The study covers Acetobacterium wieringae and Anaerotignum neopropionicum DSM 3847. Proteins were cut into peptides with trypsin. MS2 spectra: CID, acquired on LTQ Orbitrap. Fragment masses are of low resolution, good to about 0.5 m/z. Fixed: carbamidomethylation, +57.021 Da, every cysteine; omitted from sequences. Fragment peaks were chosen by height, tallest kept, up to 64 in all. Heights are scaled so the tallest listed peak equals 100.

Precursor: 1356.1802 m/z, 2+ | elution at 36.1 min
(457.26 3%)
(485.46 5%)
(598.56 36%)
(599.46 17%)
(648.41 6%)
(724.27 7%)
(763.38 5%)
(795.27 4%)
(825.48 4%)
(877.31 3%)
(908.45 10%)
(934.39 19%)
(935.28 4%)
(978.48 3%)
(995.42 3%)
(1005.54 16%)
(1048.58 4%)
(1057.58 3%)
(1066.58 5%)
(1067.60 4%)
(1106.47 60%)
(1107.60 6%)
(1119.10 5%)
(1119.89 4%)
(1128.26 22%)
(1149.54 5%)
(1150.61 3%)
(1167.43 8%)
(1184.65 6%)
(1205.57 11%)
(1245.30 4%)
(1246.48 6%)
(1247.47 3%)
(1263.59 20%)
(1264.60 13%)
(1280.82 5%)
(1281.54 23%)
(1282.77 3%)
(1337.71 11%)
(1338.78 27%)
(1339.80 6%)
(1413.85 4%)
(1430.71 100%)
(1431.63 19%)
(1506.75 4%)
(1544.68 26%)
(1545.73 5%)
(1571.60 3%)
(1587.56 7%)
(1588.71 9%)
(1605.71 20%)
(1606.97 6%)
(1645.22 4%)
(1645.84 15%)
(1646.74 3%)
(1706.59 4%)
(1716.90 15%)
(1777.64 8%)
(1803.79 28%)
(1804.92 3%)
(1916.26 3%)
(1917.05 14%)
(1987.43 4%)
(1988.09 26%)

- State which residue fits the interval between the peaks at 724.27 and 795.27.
  It works out to 71.00, which fits alanine (A) (residue mass 71.04).

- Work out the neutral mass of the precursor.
  2710.346 Da, i.e. (m/z − 1.00728) × 2.

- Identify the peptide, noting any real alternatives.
  TNQIPAVALSATNPQVTAGNDYYFR
How sure: 99%
Other possibilities: nothing close

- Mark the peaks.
  b4	457.26
y3	485.46
y4	648.41
b7	724.27
y5	763.38
b8	795.27
y6	877.31
b9	908.45
y7	934.39
y7 13C	935.28
b10-17	978.48
b10	995.42
y8	1005.54
b11-18	1048.58
b11	1066.58
b11 13C	1067.60
y9	1106.47
y9 13C	1107.60
y21^2	1128.26
b12-18	1149.54
b12	1167.43
y22^2	1184.65
y10	1205.57
b13-18	1263.59
b13	1281.54
y12	1430.71
y12 13C	1431.63
b15	1506.75
y13	1544.68
y13 13C	1545.73
b16-17	1588.71
b16	1605.71
y14	1645.84
y14 13C	1646.74
y15	1716.90
y16	1803.79
y16 13C	1804.92
y17	1917.05
y18	1988.09